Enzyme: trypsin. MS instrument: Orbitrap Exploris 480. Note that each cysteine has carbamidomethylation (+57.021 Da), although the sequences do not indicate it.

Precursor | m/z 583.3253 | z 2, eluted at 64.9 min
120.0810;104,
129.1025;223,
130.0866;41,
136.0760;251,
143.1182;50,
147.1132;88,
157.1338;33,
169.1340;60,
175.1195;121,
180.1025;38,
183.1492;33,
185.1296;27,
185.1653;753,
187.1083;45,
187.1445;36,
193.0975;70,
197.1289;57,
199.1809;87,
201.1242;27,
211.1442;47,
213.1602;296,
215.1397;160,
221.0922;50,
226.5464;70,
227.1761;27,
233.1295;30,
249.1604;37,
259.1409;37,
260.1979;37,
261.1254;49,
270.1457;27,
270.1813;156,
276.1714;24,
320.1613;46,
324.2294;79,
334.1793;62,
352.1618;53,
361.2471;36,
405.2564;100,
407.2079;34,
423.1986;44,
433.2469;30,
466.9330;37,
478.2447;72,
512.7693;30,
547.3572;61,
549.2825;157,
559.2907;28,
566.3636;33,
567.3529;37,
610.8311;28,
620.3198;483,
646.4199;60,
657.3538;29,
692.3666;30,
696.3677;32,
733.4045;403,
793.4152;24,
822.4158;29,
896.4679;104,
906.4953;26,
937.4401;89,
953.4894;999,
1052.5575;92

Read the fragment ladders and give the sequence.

A precursor at m/z 583.3253 with charge 2+ means a neutral mass of 1164.636 Da.

y ladder from the C-terminus, baseline water + proton = 19.018:
y1 175.1195: +156.1017 = R
y3 407.2079: +232.0884 = a mass that would fit M + T
y4 478.2447: +71.0368 = A
y5 549.2825: +71.0378 = A
y6 620.3198: +71.0373 = A
y7 733.4045: +113.0847 = L/I
y8 896.4679: +163.0634 = Y
y9 953.4894: +57.0215 = G
y10 1052.5575: +99.0681 = V
Delta (MH+ - last y): 113.09 = L/I

Reading the b ions from the N-terminus, with a proton (1.007) as the start:
b2 213.1602: +212.1529 = a mass that would fit L/I + V
b3 270.1813: +57.0211 = G
b4 433.2469: +163.0656 = Y

Reading, N- to C-terminus: LVGYLAAA[232.0884 Da]R (unresolved stretches are given as masses). L = Leu or Ile.

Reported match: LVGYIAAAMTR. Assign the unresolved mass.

MT weighs 232.088, for the gap of 232.0884.
Whole peptide: calculated 1164.633 Da, measured 1164.636.

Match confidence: firm, 99%
Annotation: imm(Y) (136.0760) | IA-CO internal (157.1338) | y1 (175.1195) | IA internal (185.1296) | a2 (185.1653) | GY-CO internal (193.0975) | b2 (213.1602) | GY internal (221.0922) | y2-NH3 (259.1409) | b3 (270.1813) | VGY internal (320.1613) | GYI internal (334.1793) | y3 (407.2079) | b4 (433.2469) | y4 (478.2447) | y5 (549.2825) | y6 (620.3198) | y7 (733.4045) | y8 (896.4679) | y9 (953.4894) | y10 (1052.5575)